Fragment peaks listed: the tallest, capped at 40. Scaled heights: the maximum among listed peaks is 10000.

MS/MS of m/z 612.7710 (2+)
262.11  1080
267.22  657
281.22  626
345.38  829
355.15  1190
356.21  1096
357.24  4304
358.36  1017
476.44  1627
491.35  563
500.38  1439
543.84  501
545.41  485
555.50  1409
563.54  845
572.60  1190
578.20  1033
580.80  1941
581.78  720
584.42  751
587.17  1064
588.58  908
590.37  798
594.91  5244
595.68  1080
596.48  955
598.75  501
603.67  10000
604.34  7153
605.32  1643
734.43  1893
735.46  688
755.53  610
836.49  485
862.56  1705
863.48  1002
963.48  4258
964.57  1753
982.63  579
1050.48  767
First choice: NM(ox)TQEEMAVR, 0.99
Modified residues: oxidation on M2; Elemental formula: C47H81N15O19S2; Theoretical neutral mass: 1223.5275 Da; Error: -0.0 ppm; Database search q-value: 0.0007
Labelled peaks: y3 = 345.38, y4 = 476.44, y5 = 605.32, y6 = 734.43, y7 = 862.56, y8 = 963.48, b2 = 262.11, b4 = 491.35, b9 = 1050.48, p-18^2+ = 603.67, y6 iso1 = 735.46, y7 iso1 = 863.48, y8 iso1 = 964.57

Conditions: The study covers Bathymodiolus thermophilus and Bathymodiolus azoricus. Experimental condition: material: gill tissue. The peptides come from proteins digested with trypsin. Expect fragment mass errors of up to 0.5 m/z.